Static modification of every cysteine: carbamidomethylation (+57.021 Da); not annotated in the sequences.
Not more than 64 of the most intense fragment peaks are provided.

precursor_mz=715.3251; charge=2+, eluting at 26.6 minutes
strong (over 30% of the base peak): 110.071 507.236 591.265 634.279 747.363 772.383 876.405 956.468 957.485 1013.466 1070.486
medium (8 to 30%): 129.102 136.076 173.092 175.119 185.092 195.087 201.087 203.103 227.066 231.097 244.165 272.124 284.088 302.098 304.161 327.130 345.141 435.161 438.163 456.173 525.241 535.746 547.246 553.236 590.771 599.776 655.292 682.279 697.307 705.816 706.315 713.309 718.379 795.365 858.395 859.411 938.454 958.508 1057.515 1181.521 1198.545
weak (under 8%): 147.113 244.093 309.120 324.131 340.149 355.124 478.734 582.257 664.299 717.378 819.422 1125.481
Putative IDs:
1. EDGATPSPSNETPK, probability 0.99
PTMs: none; Theoretical neutral mass: 1428.6369 Da; Error: -0.9 ppm; Explained intensity: 28%; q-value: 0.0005; Taxon: Bos taurus; Peptide ends: one end was not made by the enzyme
Peak identities: y1-H2O = 129.10; y1 = 147.11; b2-H2O = 227.07; int(DGA) = 244.09; y2 = 244.17; int(SPS) = 272.12; b3-H2O = 284.09; b3 = 302.10; int(NET-H2O) = 327.13; int(NET) = 345.14; b4-H2O = 355.12; b5-H2O = 456.17; y9²⁺ = 478.73; p-H2O²⁺ = 706.32; y7 = 772.38; y8 = 859.41; y9-H2O = 938.45; y9 = 956.47; y10 = 1057.52

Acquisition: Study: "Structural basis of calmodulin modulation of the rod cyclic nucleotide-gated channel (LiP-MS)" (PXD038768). Sample from Bos taurus. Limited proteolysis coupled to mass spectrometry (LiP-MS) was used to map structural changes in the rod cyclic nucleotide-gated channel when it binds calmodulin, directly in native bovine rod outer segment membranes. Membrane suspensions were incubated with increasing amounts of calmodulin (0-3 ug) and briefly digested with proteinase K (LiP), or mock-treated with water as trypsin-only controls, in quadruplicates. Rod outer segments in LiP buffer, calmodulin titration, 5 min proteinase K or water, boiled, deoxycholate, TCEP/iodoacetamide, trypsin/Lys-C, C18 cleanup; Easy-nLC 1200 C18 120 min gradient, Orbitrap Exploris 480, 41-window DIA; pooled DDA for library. Recorded for this sample: material: rod outer segment membranes. Proteins were digested with trypsin. The measurements used Orbitrap Exploris 480 as the mass spectrometer and HCD for fragmentation.